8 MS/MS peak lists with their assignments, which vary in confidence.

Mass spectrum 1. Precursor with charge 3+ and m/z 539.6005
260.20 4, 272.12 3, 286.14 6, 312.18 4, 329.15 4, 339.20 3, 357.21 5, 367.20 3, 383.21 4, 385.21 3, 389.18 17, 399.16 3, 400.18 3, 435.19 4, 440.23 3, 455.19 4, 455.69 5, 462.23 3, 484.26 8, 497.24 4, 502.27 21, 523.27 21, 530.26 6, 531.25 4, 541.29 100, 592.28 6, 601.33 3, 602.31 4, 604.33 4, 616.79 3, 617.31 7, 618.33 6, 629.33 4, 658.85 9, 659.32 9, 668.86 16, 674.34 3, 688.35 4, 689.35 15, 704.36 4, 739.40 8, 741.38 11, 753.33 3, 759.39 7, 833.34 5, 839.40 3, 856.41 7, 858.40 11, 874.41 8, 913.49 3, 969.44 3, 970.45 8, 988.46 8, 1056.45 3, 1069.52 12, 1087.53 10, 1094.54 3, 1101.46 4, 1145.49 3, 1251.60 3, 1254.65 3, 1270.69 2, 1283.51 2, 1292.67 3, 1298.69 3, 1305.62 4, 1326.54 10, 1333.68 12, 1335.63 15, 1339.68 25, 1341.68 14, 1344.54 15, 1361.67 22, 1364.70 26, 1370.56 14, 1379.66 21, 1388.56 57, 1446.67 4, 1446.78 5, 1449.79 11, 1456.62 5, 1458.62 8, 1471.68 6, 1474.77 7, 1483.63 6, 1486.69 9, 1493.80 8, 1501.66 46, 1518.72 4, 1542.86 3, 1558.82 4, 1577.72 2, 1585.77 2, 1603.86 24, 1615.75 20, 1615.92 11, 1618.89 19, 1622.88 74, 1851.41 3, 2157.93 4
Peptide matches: no confident match

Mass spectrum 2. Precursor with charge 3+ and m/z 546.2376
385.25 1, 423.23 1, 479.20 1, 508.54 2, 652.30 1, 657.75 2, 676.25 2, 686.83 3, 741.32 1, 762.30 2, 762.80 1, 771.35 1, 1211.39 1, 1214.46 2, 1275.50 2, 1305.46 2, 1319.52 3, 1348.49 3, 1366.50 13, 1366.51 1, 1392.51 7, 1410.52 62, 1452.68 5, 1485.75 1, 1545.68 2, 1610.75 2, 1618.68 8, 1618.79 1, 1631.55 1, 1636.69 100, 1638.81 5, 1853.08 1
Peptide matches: none found

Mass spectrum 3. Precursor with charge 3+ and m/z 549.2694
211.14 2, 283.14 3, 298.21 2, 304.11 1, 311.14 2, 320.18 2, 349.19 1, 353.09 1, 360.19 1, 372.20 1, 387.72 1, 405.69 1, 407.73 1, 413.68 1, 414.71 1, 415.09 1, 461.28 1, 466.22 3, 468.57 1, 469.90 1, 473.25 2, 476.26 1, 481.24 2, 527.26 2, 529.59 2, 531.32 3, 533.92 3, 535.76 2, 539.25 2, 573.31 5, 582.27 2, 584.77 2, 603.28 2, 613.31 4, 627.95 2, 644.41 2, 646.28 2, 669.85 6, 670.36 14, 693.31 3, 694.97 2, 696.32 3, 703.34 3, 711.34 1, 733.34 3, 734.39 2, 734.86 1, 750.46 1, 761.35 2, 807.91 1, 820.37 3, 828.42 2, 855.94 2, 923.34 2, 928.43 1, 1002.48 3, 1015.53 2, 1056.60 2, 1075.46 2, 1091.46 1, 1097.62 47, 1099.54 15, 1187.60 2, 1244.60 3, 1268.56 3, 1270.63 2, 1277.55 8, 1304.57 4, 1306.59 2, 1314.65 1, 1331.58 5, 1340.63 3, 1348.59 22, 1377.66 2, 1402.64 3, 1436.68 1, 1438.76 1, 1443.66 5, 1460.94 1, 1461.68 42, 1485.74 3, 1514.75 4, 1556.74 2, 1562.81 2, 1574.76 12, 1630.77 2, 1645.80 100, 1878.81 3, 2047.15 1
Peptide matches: unidentified

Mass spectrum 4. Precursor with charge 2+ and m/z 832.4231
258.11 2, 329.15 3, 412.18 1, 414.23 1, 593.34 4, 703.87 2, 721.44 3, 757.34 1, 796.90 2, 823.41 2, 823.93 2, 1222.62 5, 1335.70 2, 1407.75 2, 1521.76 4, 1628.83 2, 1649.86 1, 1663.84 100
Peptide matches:
1. AADALGEEWKGYVVR (confident, 99%)
Elemental formula: C75H114N20O23 | Cleavages seen: 8 of 14 | Protein's organism: Homo sapiens | Order not shown by the fragments: G6-E8, G11-R15
Identified fragments: {"258.11": "b3", "329.15": "b4", "593.34": "y5", "703.87": "y12^2", "721.44": "y6", "757.34": "b8", "796.90": "y14^2", "823.41": "parent-18^2", "1222.62": "y10", "1335.70": "y11", "1521.76": "y13", "1663.84": "parent"}

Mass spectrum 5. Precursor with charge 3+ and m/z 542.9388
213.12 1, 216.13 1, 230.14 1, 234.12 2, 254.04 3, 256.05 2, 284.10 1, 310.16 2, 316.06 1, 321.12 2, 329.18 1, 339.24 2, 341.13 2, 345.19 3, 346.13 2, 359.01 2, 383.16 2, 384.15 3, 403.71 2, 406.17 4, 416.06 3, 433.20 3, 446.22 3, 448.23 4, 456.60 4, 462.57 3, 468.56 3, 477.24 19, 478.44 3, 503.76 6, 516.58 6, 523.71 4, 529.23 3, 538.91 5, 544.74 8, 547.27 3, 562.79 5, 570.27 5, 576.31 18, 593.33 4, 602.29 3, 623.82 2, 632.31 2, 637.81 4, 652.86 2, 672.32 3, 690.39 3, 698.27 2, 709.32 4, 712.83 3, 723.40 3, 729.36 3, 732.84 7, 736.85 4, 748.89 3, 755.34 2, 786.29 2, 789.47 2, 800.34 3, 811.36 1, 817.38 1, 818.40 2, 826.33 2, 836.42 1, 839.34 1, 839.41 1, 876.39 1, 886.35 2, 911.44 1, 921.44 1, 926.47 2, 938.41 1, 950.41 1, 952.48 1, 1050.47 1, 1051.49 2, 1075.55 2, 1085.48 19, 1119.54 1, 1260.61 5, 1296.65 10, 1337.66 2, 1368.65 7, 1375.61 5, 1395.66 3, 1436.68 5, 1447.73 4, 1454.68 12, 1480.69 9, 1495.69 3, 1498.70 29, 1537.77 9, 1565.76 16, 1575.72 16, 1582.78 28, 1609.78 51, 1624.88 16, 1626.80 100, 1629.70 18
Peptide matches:
1. KSDIDEIVLVGGSTR and a calcium ion in place of two protons (+37.947 Da), position not fixed by the fragments (fairly confident, 90%)
Protein's organism: Homo sapiens
Identified fragments: {"216.13": "b2", "345.19": "y3-18", "477.24": "y5", "576.31": "y6", "839.34": "b7", "938.41": "b8", "1051.49": "b9", "1296.65": "y12", "1480.69": "y14-18", "1498.70": "y14", "1626.80": "parent"}

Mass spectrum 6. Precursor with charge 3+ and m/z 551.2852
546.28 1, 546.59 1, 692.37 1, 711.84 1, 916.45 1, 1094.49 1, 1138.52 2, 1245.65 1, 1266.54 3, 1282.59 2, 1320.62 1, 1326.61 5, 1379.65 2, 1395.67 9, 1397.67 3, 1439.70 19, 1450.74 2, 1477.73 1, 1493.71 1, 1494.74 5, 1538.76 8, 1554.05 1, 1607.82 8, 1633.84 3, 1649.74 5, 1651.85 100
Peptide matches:
1. LVINGNPITIFQER with a potassium ion in place of a proton (+37.956 Da); the site is not settled (doubtful, 25%)
Identified fragments: {"711.84": "y12-17^2", "1138.52": "y9-17", "1326.61": "y11", "1439.70": "y12", "1477.73": "b13", "1538.76": "y13", "1651.85": "parent"}

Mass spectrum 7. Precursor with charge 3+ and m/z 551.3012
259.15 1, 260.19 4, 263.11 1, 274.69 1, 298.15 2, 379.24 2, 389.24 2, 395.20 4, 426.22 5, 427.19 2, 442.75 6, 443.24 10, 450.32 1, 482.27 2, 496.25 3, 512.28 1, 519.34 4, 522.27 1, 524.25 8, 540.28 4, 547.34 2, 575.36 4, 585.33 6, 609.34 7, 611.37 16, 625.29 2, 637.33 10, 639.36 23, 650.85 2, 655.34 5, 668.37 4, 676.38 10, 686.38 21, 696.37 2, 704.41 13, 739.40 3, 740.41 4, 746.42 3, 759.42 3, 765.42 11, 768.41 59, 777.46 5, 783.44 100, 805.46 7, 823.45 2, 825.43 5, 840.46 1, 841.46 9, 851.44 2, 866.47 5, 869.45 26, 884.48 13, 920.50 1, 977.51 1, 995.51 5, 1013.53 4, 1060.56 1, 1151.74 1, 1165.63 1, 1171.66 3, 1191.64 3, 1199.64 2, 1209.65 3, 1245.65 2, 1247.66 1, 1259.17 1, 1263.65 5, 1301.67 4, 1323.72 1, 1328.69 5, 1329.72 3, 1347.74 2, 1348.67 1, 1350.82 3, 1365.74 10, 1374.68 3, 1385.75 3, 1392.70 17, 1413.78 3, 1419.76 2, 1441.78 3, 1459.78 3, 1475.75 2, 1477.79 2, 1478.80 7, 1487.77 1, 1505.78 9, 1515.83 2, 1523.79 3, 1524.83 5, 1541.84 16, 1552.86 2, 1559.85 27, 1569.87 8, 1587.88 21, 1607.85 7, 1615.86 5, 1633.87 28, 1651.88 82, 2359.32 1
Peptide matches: unknown

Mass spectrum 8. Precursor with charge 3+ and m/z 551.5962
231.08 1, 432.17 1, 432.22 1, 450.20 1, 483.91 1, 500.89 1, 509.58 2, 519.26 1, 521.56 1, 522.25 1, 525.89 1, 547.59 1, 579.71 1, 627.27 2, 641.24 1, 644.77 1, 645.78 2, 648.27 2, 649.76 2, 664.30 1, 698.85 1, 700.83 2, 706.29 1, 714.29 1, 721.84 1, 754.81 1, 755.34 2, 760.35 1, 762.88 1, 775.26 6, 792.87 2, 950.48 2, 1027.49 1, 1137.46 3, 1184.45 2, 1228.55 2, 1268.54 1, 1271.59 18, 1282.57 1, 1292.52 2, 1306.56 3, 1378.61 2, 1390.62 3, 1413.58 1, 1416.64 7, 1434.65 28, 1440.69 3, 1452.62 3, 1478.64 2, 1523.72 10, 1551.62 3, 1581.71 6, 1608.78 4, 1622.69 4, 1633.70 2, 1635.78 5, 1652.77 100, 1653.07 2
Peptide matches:
1. AFYPEEISSMVLTK with a potassium ion in place of a proton (+37.956 Da); the site is not settled (doubtful, 30%)
Identified fragments: {"775.26": "b6", "1271.59": "y11", "1292.52": "b11", "1416.64": "y12-18", "1434.65": "y12", "1581.71": "y13"}

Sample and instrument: The sample under study is from Homo sapiens. The study asks how hypoxia promotes glycolysis beyond HIF-1-driven transcription of glycolytic enzymes. Rate-limiting glycolytic enzymes were immunoprecipitated from Caco-2 intestinal epithelial cells kept in normoxia or hypoxia (1% O2), and their interactomes were analysed by mass spectrometry. Proteolysis was carried out with trypsin. Measurements were performed with Q Exactive as the instrument. Fragment peaks have been charge-reduced to 1+ wherever their charge could be determined.